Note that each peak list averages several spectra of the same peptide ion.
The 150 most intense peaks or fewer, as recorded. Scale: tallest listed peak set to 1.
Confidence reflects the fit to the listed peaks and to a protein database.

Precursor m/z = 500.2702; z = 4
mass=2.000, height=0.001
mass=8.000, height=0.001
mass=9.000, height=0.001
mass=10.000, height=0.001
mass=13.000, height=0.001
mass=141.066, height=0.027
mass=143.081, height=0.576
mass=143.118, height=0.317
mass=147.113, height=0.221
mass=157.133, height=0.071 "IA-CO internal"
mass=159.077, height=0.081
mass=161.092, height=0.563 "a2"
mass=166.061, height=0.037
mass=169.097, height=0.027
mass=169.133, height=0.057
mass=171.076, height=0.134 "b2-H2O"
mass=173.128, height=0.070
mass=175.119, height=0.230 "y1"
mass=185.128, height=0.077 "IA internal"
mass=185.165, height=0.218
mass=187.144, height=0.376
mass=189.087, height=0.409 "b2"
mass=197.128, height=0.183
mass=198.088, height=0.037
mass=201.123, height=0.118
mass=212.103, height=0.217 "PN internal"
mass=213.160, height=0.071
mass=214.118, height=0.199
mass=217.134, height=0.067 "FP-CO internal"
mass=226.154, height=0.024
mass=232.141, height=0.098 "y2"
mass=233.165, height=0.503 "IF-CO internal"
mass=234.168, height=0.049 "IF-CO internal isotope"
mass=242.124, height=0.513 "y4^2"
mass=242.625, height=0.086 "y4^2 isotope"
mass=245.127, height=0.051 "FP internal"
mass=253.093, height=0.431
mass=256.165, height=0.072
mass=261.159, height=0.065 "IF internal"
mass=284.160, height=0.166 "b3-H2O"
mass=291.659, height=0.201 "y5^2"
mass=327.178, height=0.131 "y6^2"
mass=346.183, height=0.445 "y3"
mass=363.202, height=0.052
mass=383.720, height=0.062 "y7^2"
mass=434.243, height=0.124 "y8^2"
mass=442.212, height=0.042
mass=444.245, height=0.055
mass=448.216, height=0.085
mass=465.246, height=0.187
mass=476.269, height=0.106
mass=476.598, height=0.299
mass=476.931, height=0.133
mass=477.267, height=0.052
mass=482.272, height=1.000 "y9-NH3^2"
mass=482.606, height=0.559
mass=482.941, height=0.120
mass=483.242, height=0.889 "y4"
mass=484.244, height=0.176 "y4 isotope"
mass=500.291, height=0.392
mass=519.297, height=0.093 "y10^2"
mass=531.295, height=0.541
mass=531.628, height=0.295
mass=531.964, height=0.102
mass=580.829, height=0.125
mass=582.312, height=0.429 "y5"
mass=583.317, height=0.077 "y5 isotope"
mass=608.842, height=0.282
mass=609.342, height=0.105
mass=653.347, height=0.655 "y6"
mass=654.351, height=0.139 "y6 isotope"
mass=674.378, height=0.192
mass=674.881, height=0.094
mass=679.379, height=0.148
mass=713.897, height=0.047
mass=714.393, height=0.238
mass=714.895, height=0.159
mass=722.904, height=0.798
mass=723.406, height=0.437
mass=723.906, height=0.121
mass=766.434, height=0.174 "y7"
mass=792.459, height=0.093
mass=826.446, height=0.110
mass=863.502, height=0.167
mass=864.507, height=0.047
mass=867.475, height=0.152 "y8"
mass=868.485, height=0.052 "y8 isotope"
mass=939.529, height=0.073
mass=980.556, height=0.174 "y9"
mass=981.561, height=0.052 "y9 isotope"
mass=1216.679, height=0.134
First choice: STIFPNM(+57.02)IGLTIAVHNGR - very strong
Modified residues: carbamidomethylation on M7
Bond coverage: 11 of 17
Source protein: Small ribosomal subunit protein uS19 (rpsS, P0A7U3)
Location: 38-55
Protein's organism: Escherichia coli

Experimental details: Sample organism: Escherichia coli. The peptide ions were fragmented by HCD.